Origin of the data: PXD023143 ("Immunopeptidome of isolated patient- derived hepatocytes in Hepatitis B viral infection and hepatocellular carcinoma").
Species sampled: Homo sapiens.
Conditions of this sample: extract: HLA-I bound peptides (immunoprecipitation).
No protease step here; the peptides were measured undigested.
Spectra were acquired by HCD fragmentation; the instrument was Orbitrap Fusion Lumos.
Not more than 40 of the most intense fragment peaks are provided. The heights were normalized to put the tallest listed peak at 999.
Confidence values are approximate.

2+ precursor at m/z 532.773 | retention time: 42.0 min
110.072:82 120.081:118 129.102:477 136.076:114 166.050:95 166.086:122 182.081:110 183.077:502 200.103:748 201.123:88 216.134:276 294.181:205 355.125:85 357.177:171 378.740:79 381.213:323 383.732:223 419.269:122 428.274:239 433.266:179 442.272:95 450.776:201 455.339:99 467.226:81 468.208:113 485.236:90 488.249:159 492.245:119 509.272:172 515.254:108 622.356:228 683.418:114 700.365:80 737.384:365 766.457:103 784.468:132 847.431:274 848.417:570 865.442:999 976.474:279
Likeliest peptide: AQQDLQSKF [very strong]
Modified residues: none; Chemical formula: C46H73N13O16; Explained intensity: 65%; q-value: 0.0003; Protein: Kinectin (KTN1, Q86UP2); Precursor neutral mass: 1063.531 Da
Fragment assignments: 865.44 -> y7; 200.10 -> b2; 848.42 -> y7-NH3; 183.08 -> b2-NH3; 737.38 -> y6; 381.21 -> y3; 976.47 -> y8-NH3; 216.13 -> internal-SK; 847.43 -> y7-H2O; 622.36 -> y5; 294.18 -> y2; 509.27 -> y4; 357.18 -> internal-QDL; 488.25 -> y8-H2O++; 166.09 -> y1; 492.25 -> y4-NH3; 120.08 -> immonium F; 485.24 -> internal-QQDL